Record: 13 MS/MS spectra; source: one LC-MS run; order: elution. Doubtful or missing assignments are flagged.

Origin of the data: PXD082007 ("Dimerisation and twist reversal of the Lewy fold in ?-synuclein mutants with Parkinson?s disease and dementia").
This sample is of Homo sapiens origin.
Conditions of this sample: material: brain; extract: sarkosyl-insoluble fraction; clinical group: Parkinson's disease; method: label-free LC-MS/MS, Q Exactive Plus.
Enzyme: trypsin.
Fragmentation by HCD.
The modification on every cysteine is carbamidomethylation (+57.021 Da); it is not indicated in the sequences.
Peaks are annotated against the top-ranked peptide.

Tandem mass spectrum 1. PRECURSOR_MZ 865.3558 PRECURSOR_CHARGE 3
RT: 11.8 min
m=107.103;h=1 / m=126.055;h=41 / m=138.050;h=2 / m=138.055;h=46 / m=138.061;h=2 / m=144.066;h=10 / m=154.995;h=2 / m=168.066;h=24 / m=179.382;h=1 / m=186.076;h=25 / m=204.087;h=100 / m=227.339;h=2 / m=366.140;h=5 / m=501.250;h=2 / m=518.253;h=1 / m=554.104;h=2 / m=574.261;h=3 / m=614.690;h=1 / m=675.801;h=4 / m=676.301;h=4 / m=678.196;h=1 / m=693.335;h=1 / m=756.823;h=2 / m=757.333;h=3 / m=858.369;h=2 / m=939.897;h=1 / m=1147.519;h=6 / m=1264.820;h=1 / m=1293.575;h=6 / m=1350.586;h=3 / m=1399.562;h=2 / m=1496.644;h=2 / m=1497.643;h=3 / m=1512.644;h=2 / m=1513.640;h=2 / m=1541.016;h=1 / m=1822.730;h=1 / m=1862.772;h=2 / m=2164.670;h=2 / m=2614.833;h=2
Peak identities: none made
Match: not identified

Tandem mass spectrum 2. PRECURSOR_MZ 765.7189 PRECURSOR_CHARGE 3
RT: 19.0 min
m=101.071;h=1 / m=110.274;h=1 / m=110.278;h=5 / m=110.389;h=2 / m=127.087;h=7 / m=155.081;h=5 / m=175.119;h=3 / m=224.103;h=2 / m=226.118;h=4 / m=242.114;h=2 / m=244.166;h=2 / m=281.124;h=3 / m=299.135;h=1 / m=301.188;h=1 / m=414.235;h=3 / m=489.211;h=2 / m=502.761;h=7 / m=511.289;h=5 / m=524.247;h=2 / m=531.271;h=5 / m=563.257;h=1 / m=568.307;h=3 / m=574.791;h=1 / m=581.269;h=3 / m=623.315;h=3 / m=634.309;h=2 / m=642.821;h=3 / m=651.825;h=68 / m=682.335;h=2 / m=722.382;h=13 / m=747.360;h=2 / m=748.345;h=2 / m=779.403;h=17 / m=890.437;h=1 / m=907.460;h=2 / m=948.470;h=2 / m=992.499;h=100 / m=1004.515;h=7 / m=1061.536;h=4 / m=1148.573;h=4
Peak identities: none made
Match: none found

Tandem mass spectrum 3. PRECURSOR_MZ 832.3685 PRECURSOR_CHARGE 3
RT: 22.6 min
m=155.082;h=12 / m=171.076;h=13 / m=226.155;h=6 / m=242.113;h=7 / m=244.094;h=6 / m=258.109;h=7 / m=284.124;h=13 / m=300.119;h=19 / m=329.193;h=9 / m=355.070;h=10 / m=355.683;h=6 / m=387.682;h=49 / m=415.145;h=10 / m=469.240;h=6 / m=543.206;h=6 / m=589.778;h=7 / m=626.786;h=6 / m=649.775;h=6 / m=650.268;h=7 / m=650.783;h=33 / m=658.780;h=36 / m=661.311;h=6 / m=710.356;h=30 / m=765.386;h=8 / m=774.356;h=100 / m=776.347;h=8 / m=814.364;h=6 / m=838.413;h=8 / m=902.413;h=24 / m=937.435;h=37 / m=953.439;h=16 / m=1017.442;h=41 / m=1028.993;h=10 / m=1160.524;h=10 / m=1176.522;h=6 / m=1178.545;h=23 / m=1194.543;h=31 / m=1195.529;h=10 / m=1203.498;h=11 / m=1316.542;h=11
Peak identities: none made
Match: no peptide assigned

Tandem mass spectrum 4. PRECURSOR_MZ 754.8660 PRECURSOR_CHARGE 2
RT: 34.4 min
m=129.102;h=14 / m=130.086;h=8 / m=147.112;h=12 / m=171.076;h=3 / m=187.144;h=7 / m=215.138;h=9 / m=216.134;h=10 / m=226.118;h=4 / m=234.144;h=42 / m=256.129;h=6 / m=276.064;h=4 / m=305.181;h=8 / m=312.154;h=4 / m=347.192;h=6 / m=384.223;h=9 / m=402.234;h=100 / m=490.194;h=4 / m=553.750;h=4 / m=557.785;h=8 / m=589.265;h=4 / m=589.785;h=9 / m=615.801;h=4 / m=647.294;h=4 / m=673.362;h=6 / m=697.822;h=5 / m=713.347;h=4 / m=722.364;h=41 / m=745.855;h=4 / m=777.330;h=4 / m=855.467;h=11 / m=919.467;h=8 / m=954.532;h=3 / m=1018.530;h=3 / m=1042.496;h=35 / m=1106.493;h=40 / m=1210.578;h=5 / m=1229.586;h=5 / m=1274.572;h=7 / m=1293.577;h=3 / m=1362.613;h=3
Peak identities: none made
Match: not identified

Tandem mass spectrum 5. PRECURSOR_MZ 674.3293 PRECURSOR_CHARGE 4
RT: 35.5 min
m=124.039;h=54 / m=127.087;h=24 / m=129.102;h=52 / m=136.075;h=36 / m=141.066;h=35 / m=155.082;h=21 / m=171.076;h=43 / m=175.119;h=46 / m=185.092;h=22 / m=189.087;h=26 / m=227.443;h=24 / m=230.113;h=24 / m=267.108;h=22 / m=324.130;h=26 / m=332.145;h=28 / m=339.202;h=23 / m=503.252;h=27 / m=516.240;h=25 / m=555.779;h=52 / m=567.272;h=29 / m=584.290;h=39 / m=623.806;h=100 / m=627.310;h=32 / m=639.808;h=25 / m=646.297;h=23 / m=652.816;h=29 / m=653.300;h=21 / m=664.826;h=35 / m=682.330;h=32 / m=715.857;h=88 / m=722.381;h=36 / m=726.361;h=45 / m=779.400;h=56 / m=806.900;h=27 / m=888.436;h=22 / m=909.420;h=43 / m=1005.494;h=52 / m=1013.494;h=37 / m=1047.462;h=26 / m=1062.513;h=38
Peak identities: none made
Match: no confident match

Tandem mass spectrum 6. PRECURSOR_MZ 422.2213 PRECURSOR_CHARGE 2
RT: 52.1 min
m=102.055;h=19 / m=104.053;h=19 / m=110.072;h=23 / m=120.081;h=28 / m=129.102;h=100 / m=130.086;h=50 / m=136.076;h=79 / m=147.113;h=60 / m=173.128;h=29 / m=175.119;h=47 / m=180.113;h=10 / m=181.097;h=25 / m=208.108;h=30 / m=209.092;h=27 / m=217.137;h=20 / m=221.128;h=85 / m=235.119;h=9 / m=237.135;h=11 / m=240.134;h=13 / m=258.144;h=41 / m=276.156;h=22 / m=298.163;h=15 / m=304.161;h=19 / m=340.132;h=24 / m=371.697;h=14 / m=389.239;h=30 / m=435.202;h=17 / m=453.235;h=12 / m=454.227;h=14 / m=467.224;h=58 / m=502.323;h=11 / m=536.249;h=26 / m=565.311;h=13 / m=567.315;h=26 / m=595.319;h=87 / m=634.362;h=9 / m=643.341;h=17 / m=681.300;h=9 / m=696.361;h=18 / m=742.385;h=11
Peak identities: none made
Match: no peptide assigned

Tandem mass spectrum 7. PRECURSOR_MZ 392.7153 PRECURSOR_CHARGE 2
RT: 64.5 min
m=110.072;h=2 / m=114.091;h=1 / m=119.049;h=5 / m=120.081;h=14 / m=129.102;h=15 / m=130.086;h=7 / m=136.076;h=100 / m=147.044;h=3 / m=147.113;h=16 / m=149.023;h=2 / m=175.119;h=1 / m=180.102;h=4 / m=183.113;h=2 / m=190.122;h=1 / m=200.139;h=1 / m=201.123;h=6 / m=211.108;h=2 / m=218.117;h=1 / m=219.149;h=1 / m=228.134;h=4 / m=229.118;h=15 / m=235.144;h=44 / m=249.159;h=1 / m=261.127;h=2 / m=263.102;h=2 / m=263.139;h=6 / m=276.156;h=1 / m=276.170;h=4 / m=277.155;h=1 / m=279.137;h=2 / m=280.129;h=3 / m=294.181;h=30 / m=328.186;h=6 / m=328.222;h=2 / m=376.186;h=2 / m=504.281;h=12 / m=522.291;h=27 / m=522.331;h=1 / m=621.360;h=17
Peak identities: none made
Match: no peptide assigned

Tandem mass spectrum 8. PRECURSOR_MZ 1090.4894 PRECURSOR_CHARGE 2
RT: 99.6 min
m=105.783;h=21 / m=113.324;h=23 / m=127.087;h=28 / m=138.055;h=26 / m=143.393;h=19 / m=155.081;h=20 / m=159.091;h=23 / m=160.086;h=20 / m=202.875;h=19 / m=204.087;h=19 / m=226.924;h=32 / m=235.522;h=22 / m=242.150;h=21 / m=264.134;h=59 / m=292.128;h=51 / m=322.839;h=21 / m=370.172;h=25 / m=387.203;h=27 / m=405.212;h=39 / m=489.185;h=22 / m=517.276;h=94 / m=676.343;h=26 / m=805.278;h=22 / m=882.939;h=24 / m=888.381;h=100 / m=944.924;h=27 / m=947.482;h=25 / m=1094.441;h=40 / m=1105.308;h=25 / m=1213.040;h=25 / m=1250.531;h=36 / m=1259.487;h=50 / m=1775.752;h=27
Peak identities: 517.276 -> y4; 1094.441 -> y10; 1250.531 -> y12; 1775.752 -> y17; 888.381 -> y17^2+; 944.924 -> y18^2+; 292.128 -> b2; 405.212 -> b3; 387.203 -> b3-H2O; 264.134 -> a2; 127.087 -> int PG-CO; 155.081 -> int PG; 159.091 -> immonium W
Match: QYLPGNEQGVACSGSDPSWK
Conf.: fairly high, 90%
Mods: only the fixed ones
Calculated mass: 2178.9640 Da
Precursor error: +0.1 ppm
Matched intensity: 54%
Order not fixed by the main ion series: Q1-Y2, P4-Q8, G9-V10, A11-D16, P17-K20

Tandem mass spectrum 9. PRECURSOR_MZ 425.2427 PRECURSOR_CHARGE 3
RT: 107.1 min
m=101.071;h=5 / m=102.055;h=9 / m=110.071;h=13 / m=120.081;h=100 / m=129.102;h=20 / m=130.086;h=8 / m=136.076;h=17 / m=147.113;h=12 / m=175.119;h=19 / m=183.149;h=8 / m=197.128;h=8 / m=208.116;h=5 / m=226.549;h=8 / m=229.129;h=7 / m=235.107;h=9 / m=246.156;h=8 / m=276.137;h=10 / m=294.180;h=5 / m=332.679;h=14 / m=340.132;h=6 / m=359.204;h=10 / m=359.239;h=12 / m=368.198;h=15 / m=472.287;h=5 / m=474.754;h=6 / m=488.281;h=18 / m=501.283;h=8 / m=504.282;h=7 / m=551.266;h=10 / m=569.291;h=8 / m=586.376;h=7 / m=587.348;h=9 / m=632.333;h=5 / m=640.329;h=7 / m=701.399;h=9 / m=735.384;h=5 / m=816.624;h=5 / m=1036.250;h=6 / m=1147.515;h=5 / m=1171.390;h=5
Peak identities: 147.113 -> y1; 294.180 -> y2; 197.128 -> y3^2+; 569.291 -> b5; 640.329 -> b6; 129.102 -> y1-H2O; 130.086 -> y1-NH3; 504.282 -> y4-NH3; 101.071 -> immonium Q; 102.055 -> immonium E; 120.081 -> immonium F
Match: KVDPEALQVFK
Conf.: fairly high, 90%
Mods: none
Calculated mass: 1272.7078 Da
Precursor error: -1.2 ppm
Matched intensity: 42%
Order not fixed by the main ion series: K1-E5, L7-Q8

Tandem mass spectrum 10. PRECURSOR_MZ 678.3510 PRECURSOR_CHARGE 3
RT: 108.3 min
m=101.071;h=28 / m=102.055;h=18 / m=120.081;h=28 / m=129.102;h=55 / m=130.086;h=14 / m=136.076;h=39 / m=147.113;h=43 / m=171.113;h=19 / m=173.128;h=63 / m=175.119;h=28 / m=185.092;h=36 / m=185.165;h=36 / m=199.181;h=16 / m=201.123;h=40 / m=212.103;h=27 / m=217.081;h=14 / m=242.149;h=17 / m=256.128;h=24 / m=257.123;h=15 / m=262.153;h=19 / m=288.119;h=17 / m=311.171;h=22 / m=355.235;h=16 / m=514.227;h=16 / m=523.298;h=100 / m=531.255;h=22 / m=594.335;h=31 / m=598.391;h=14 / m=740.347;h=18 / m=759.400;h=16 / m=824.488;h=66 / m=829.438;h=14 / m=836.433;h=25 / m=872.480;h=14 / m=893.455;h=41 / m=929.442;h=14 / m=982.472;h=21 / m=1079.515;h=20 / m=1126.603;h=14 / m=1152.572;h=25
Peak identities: 175.119 -> y1; 523.298 -> y5; 262.153 -> y5^2+; 594.335 -> y6; 836.433 -> y10; 893.455 -> y11; 1079.515 -> y13; 201.123 -> b2; 531.255 -> y13-H2O^2+; 173.128 -> a2; 257.123 -> int GGAA; 101.071 -> immonium Q
Match: SIIGSPSLQADAGGGGAAPGPPR
Conf.: fairly high, 90%
Mods: none
Calculated mass: 2032.0338 Da
Precursor error: -1.3 ppm
Matched intensity: 39%
Order not fixed by the main ion series: S1-I2, I3-A10, D11-A12, G14-A17, P19-P22

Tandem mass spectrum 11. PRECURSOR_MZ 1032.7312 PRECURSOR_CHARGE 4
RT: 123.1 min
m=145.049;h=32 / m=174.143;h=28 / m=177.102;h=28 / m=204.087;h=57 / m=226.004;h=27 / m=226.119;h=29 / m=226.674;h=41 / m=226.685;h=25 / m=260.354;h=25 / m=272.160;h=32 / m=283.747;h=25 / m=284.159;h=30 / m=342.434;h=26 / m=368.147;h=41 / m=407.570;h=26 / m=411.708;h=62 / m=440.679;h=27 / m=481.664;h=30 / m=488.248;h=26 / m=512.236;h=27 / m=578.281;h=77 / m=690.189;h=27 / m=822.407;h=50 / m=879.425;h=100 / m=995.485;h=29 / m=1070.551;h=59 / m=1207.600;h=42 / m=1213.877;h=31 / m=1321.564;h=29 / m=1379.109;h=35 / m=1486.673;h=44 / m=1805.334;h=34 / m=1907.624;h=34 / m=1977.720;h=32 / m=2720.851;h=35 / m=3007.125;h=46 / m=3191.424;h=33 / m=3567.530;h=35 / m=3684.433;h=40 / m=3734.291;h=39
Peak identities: none made
Match: unassigned

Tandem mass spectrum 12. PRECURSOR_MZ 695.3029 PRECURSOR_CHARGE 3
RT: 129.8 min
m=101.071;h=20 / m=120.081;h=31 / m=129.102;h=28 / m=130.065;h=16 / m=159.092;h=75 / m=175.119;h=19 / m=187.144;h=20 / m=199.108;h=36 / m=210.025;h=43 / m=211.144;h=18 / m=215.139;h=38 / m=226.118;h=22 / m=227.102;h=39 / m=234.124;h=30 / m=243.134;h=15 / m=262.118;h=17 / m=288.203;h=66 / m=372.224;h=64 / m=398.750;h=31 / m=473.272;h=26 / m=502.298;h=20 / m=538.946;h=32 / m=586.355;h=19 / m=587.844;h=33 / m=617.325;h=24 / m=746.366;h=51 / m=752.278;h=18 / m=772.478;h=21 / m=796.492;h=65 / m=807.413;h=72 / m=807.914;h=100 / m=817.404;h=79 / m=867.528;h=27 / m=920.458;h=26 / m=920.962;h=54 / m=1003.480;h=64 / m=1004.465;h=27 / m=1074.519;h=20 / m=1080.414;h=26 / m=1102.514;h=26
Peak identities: none made
Match: unidentified

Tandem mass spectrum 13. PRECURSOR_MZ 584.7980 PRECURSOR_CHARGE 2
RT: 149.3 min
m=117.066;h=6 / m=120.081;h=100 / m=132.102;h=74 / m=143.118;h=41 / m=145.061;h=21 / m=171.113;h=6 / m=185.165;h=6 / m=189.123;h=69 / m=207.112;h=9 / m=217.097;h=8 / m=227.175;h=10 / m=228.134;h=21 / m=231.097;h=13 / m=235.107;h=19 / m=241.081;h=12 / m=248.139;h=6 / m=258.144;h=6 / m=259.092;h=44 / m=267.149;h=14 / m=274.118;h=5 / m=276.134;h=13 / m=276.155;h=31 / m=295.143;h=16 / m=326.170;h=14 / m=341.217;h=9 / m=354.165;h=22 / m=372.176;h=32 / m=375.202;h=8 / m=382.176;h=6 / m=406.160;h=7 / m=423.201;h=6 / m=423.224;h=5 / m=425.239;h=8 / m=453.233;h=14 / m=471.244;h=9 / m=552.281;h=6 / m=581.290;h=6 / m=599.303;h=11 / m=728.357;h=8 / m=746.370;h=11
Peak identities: none made
Match: not identified